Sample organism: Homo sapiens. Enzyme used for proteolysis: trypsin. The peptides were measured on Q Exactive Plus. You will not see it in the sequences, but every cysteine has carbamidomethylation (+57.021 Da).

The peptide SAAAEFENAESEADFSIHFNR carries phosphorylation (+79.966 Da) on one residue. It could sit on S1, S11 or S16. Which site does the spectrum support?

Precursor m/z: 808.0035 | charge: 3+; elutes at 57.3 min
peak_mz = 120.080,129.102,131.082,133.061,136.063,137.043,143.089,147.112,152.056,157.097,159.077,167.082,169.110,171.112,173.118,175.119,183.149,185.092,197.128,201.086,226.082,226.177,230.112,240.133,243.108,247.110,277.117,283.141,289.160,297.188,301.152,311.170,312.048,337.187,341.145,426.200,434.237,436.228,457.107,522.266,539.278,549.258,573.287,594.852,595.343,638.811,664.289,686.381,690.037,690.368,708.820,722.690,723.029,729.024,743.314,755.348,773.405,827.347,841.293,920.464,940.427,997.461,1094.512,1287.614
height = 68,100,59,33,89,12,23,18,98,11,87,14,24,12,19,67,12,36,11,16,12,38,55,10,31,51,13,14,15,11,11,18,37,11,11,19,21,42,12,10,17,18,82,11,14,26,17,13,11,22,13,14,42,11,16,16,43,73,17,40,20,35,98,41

The residue carrying it is S11: SAAAEFENAES[Phospho]EADFSIHFNR. Checked against y6+ at 773.405 and y7+ at 920.464: S11 fits, no fit for S16. S11, not S1, is consistent with b2+ at 159.077, b3+ at 230.112 and b4+ at 301.152.

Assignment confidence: secure
Identified fragments: b2+ at 159.077, y4+ at 573.287, Imm-F at 120.080, y1+ at 175.119, a2+ at 131.082, b3+ at 230.112, y6+ at 773.405, y3+ at 436.228, y7+ at 920.464, y2+ at 289.160, b4-H2O+ at 283.141, y5+ at 686.381, b4+ at 301.152